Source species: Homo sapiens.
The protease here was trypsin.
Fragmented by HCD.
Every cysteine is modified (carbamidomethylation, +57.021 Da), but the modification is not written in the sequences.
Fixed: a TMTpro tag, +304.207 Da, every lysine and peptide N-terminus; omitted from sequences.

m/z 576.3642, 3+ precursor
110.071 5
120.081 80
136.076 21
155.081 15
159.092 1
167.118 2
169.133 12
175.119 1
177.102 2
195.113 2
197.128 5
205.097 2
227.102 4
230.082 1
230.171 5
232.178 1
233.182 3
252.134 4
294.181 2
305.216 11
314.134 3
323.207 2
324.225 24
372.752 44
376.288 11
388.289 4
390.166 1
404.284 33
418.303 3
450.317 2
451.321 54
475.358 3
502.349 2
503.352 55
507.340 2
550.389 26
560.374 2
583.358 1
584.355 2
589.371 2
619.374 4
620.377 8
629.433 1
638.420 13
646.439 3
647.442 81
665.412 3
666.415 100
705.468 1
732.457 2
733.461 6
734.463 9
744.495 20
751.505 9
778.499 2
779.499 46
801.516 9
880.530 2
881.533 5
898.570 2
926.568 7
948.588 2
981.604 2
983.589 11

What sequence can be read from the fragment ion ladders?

Since the precursor at m/z 576.3642 has charge 3+, its neutral mass is 1726.071 Da.

y series, read from the C-terminus, starting from water plus a proton (19.018):
y1 451.321: +432.303 = K(+304.21)
y2 550.389: +99.068 = V
y3 647.442: +97.053 = P
y4 744.495: +97.053 = P
y5 801.516: +57.021 = G
y6 948.588: +147.072 = F
Mass difference, last y ion to MH+: 778.49 = residues left unassigned

For the b series, read from the N-terminus and start from a proton (1.007):
b1 404.284: +403.277 = V with the terminal +304.21
b2 503.352: +99.068 = V
b3 666.415: +163.063 = Y
b4 779.499: +113.084 = L/I
b5 926.568: +147.069 = F
b6 983.589: +57.021 = G

The match is VVYIFGPPVK (calculated mass 1726.068 Da). Telling L from I takes more than these masses.

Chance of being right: 0.99
Explained peaks:
451.321	y1
550.389	y2
647.442	y3
324.225	y3²⁺
744.495	y4
372.752	y4²⁺
801.516	y5
948.588	y6
404.284	b1
503.352	b2
666.415	b3
779.499	b4
926.568	b5
983.589	b6
629.433	y3-H2O
376.288	a1
475.358	a2
638.420	a3
751.505	a4
898.570	a5
155.081	internal-GP
167.118	internal-PP-CO
169.133	internal-PV-CO
177.102	internal-FG-CO
195.113	internal-PP
197.128	internal-PV
205.097	internal-FG
252.134	internal-GPP
294.181	internal-PPV
120.081	immonium F
136.076	immonium Y
305.216	cleaved tag